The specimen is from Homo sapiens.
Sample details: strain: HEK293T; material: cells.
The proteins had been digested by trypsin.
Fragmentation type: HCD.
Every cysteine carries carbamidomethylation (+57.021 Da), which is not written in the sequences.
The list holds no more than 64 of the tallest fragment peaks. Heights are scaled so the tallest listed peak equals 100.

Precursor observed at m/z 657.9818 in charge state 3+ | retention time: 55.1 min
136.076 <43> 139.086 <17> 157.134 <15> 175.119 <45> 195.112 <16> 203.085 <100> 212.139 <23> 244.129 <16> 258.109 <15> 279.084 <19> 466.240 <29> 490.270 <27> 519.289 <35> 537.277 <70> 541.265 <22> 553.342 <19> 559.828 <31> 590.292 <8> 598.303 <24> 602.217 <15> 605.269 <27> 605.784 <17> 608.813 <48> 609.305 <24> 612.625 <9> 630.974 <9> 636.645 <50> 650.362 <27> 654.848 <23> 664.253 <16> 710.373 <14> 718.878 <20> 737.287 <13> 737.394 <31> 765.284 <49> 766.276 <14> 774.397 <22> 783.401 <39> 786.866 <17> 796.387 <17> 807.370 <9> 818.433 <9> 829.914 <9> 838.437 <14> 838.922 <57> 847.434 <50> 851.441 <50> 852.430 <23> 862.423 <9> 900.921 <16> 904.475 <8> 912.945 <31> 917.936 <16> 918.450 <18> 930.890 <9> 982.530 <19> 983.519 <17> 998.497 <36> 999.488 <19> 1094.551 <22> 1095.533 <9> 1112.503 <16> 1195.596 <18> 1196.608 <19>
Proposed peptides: {"M(ox)MQEQITDKNSLAYQR": "75%", "MM(ox)QEQITDKNSLAYQR": "20%"}
Same sequence; the site is what is uncertain.
Protein match: Pre-mRNA-splicing factor CWC22 homolog (CWC22, Q9HCG8); Organism: Homo sapiens
Marked peaks, assuming the first: 136.076 = imm. Y | 175.119 = y1 | 244.129 = int(DK) | 258.109 = int(QE) | 279.084 = b2 | 466.240 = y3 | 490.270 = y8++ | 537.277 = y4 | 598.303 = y10++ | 636.645 = parent-CH4SO+++ | 650.362 = y5 | 654.848 = y11++ | 710.373 = y12-NH3++ | 718.878 = y12++ | 737.394 = y6 | 774.397 = y13-H2O++ | 783.401 = y13++ | 838.922 = y14-NH3++ | 847.434 = y14++ | 851.441 = y7 | 912.945 = y15++ | 1094.551 = y9 | 1195.596 = y10 | 1196.608 = y10 isotope